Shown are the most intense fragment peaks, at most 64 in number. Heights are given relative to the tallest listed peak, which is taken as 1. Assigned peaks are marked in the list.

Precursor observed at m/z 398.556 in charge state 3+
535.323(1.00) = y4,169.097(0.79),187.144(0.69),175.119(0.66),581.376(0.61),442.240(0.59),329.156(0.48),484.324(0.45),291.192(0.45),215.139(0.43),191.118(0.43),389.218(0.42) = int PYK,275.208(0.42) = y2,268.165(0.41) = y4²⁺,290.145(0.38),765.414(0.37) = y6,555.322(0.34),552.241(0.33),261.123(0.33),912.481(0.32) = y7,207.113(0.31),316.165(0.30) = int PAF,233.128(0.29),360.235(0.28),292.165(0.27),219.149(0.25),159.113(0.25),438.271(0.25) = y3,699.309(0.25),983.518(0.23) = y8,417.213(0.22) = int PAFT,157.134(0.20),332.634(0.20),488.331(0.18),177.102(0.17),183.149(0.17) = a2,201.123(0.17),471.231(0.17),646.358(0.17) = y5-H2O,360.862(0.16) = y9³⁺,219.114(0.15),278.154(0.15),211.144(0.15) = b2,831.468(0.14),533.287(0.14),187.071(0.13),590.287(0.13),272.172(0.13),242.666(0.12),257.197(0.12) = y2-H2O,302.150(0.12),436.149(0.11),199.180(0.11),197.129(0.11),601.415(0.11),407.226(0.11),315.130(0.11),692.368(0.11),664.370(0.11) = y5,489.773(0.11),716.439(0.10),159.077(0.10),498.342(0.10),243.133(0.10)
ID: LPAFTEPYKK
Reliability: 99%
Modifications: none
Calculated mass: 1192.6492 Da
Explained intensity: 28%
Cleavages seen: 8 of 9
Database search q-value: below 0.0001
Source protein: Branched-chain amino acid ABC transporter, periplasmic substrate-binding protein (SPO0825, Q5LV77)
Measured neutral mass: 1192.646 Da
Order taken from the database: none
Probable co-eluting peptide: ADAGITSFDDLKGKR (4+, m/z 399.21): y1 175.119, b2 187.071, b4 315.130, y3 360.235, y4 488.331, y5 601.415, y6 716.439, y7 831.468

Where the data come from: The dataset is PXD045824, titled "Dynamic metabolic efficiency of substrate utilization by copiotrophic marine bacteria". Species in the dataset: Alteromonas macleodii and Ruegeria pomeroyi DSS-3. Peptides were produced with trypsin as the protease. Instrument of acquisition: Orbitrap Fusion.